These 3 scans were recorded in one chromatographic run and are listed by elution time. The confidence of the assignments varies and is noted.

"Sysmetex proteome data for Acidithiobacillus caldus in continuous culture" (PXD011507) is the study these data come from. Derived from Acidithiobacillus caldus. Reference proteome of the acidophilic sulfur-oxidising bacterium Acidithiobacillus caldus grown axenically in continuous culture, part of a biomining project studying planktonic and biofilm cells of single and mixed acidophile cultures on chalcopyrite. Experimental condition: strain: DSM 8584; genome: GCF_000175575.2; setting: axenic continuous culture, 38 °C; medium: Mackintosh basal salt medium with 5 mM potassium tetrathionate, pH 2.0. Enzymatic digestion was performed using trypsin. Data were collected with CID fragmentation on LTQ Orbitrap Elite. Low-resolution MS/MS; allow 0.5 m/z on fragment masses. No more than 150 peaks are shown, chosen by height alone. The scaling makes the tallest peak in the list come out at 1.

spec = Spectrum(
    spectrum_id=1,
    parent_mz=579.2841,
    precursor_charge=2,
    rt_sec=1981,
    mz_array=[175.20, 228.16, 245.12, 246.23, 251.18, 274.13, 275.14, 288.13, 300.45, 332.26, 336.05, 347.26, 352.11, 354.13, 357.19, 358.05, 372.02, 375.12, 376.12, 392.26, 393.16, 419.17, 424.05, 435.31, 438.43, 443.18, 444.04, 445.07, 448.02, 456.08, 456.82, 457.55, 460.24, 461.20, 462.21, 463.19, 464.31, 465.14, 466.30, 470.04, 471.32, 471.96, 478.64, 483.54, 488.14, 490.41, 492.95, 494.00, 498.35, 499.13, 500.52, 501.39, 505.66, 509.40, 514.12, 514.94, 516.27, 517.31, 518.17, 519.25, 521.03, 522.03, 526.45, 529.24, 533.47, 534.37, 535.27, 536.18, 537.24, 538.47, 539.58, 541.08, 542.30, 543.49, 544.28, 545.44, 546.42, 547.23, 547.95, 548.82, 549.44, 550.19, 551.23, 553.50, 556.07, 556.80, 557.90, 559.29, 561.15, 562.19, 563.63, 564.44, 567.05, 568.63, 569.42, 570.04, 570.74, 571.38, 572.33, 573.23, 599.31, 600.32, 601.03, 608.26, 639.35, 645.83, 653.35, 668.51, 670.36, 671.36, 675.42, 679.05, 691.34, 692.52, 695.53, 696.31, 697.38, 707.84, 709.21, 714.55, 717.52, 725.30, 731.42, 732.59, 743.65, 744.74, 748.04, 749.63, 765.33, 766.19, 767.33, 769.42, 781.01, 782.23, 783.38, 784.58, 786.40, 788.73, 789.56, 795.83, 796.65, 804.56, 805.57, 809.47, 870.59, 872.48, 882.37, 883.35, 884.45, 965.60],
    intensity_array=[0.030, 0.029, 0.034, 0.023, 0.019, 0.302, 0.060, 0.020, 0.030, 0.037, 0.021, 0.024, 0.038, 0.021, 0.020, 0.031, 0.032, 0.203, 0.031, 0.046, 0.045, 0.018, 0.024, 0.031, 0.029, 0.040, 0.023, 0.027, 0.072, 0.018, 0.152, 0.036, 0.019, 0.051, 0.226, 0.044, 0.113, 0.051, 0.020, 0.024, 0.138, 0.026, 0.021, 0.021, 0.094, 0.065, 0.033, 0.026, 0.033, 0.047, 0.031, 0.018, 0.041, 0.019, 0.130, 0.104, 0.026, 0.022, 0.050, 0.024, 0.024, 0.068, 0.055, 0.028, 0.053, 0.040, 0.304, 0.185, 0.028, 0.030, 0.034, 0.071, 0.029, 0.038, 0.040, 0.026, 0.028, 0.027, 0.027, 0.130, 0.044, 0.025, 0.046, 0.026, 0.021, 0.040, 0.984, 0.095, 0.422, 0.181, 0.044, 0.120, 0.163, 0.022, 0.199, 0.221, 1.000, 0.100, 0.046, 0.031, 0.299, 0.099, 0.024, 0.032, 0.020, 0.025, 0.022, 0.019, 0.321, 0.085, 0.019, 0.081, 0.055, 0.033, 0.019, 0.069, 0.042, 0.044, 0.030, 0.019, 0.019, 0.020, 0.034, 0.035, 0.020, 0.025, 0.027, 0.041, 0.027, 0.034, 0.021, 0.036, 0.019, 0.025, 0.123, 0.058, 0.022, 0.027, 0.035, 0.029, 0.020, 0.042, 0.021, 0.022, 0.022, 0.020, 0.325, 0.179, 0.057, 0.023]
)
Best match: [Carbamyl]-SDELAHSSIR (probable, 85%); else anything else (unlikely, 15%)
Bond coverage: 6 of 9
Ions assigned:
  175.20 y(1)
  375.12 b(3)
  376.12 b(3)+i
  456.82 y(8)^2
  462.21 y(4)
  463.19 y(4)+i
  488.14 b(4)
  559.29 b(5)
  570.74 precursor-H2O^2
  599.31 y(5)
  600.32 y(5)+i
  653.35 y(6)-NH3
  670.36 y(6)
  671.36 y(6)+i
  696.31 b(6)
  783.38 y(7) or b(7)

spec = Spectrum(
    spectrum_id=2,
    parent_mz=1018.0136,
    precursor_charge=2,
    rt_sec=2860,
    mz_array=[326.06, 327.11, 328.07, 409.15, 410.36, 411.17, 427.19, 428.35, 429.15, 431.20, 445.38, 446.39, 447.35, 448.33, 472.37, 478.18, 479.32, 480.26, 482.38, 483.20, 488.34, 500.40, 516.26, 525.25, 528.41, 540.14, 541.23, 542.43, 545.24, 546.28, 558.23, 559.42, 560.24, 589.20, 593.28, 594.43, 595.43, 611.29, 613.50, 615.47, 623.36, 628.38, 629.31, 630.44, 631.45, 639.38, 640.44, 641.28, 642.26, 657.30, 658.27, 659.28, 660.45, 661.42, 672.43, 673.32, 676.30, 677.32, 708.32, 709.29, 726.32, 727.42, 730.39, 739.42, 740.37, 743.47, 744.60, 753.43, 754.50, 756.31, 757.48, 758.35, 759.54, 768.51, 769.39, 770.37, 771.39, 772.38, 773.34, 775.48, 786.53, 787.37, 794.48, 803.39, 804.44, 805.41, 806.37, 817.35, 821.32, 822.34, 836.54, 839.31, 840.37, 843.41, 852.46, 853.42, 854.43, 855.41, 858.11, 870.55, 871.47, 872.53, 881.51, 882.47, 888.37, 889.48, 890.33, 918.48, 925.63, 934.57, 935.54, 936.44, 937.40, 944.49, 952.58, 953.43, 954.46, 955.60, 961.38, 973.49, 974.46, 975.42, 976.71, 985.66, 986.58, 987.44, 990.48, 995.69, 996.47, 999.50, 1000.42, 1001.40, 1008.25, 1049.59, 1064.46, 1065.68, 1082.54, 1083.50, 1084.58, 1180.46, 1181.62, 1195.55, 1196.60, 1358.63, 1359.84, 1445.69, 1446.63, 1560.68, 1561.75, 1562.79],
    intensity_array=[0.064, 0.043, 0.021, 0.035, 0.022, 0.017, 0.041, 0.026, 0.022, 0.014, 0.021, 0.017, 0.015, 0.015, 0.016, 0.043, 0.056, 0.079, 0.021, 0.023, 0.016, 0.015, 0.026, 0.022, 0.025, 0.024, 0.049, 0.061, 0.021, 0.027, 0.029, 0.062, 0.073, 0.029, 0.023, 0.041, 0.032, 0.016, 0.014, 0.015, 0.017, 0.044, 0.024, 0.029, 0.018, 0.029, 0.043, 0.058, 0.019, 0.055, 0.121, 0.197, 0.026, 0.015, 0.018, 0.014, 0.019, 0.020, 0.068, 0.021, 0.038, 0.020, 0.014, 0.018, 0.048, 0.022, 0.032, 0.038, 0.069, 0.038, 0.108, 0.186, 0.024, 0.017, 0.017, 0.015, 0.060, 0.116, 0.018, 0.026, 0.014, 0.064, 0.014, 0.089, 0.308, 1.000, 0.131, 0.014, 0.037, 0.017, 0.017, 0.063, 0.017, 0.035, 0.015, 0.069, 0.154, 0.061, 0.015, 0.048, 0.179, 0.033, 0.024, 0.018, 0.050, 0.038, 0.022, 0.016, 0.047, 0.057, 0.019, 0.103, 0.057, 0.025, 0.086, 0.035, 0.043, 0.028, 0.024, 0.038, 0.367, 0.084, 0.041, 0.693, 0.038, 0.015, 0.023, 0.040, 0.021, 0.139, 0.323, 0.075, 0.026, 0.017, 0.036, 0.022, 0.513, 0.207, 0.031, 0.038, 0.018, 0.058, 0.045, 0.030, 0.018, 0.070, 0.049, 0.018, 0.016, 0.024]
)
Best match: LAAAM[Oxidation]DSYIPMPERPIDK with an M+1 precursor (confident, 99%)
Bond coverage: 9 of 17
Ions assigned:
  589.20 b(6)
  628.38 y(5)
  658.27 b(7)-H2O
  659.28 b(7)-NH3
  660.45 b(7)-NH3+i
  740.37 y(6)-NH3
  757.48 y(6)
  821.32 b(8)-H2O
  822.34 b(8)-H2O+i
  839.31 b(8)
  840.37 b(8)+i
  854.43 y(7)
  855.41 y(7)+i
  952.58 b(9)
  953.43 b(9)+i
  985.66 y(8)
  986.58 y(8)+i
  1082.54 y(9)
  1083.50 y(9)+i
  1180.46 b(11)
  1181.62 b(11)+i
  1358.63 y(11)
  1445.69 y(12)
  1446.63 y(12)+i
  1562.79 b(14)

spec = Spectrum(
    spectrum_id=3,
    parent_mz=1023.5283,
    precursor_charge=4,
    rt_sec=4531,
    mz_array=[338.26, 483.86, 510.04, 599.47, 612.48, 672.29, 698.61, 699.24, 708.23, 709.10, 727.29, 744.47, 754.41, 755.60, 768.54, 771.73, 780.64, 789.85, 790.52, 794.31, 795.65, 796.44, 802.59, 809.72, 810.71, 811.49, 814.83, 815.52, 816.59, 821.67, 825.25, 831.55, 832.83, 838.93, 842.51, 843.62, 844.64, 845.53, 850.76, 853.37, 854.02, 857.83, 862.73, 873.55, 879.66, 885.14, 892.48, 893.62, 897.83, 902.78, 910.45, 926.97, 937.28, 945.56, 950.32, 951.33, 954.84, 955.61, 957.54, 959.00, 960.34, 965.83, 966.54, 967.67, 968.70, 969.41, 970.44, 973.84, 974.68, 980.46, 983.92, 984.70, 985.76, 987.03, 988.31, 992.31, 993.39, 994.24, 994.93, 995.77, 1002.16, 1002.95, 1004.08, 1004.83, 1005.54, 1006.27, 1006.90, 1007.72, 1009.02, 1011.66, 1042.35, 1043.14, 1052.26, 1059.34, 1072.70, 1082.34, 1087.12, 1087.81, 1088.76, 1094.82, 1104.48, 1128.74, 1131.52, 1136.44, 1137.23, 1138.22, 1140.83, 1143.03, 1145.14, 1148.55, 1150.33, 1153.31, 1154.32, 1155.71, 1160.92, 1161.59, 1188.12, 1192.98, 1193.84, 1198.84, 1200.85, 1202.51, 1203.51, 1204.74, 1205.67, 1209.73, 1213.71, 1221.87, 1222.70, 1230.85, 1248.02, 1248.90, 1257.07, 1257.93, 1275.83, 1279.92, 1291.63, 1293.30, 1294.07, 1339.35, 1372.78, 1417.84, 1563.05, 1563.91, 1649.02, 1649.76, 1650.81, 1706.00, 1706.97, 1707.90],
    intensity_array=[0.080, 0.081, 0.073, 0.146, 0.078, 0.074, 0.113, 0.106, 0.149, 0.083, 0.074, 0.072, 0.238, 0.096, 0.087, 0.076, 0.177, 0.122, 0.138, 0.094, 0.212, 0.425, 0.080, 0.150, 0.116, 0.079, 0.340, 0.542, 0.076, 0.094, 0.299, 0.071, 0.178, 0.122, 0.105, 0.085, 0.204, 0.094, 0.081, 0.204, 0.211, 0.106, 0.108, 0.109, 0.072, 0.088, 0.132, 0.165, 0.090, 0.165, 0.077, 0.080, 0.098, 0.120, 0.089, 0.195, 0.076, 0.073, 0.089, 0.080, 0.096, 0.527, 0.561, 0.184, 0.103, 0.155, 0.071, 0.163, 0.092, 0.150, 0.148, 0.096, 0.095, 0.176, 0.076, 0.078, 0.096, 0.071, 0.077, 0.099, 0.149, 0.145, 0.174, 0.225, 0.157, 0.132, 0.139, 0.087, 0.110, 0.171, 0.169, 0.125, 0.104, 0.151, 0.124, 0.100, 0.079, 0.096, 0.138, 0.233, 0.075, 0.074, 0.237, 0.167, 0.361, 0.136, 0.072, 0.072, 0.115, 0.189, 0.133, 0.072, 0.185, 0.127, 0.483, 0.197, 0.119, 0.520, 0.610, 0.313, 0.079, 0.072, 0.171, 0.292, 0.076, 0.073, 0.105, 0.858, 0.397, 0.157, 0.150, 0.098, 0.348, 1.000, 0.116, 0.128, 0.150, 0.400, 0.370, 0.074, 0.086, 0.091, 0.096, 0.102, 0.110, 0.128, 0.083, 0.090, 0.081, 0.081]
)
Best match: AALELLAQRPSYTYAGPDGSVGAQTNTNILPN[Deamidated]LFFSHR (unlikely, 30%); else AALELLAQRPSYTYAGPDGSVGAQTNTNILPNLFFSHR with an M+1 precursor (unlikely, 10%); else AALELLAQRPSYTYAGPDGSVGAQTNTN[Deamidated]ILPNLFFSHR (unlikely, 5%); else AALELLAQRPSYTYAGPDGSVGAQTN[Deamidated]TNILPNLFFSHR (unlikely, 5%); else anything else (possible, 50%)
Ions assigned for the leading candidate:
  483.86 b(9)^2
  510.04 y(8)^2
  796.44 y(22)^3
  815.52 y(23)^3
  966.54 b(9)
  967.67 b(9)+i
  988.31 b(19)^2
  1059.34 y(19)^2
  1087.81 y(20)^2
  1131.52 y(9)
  1137.23 y(31)^3
  1145.14 y(21)^2 or b(23)^2
  1160.92 y(32)^3
  1193.84 y(22)^2
  1198.84 y(33)^3
  1221.87 y(23)^2
  1257.93 y(24)^2
  1339.35 y(25)^2